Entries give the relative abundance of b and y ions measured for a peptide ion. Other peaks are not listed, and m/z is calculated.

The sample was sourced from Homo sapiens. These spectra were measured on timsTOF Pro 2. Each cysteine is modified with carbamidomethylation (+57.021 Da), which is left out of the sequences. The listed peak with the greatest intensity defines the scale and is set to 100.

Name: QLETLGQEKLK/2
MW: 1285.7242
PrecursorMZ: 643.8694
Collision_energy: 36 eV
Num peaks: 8
371.19 41 b3
517.33 51 y4
645.39 27 y5
702.41 100 y6
815.50 32 y7
916.55 54 y8
1027.54 24 b9
1045.59 28 y9

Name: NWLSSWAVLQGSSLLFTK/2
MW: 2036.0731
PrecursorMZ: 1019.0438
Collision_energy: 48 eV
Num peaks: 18
301.13 26 b2
395.23 41 y3
414.21 100 b3
501.25 63 b4
508.31 42 y4
708.43 57 y6
774.36 38 b6
795.46 74 y7
845.39 37 b7
852.48 69 y8
944.46 33 b8
980.54 66 y9
1057.55 65 b9
1093.63 28 y10
1185.61 68 b10
1192.69 24 y11
1263.73 35 y12
1536.84 8 y14

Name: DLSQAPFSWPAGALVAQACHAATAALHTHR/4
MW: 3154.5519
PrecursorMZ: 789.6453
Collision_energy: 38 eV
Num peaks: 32
316.15 29 b3
413.23 28 y3
444.21 66 b4
515.25 65 b5
550.28 38 y4
593.32 44 y11^2
612.30 16 b6
663.37 21 y5
673.33 33 y12^2
708.85 32 y13^2
734.41 47 y6
759.37 39 b7
805.44 46 y7
808.40 51 y15^2
846.40 31 b8
857.93 69 y16^2
906.49 27 y8
914.47 43 y17^2
977.53 43 y9
978.50 27 y19^2
1014.02 43 y20^2
1032.48 21 b9
1048.56 31 y10
1054.50 20 b20^2
1062.55 100 y21^2
1125.54 30 b22^2
1155.59 5 y22^2
1199.10 47 y23^2
1272.64 32 y24^2
1321.16 55 y25^2
1345.65 23 y12
1416.69 31 y13

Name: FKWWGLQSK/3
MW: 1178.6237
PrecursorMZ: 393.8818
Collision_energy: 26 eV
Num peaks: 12
234.14 78 y2
353.18 65 b5^2
362.20 69 y3
462.25 45 b3
475.29 49 y4
516.78 81 y8^2
517.27 61 b8^2
532.31 100 y5
705.35 25 b5
718.39 81 y6
818.43 29 b6
904.47 16 y7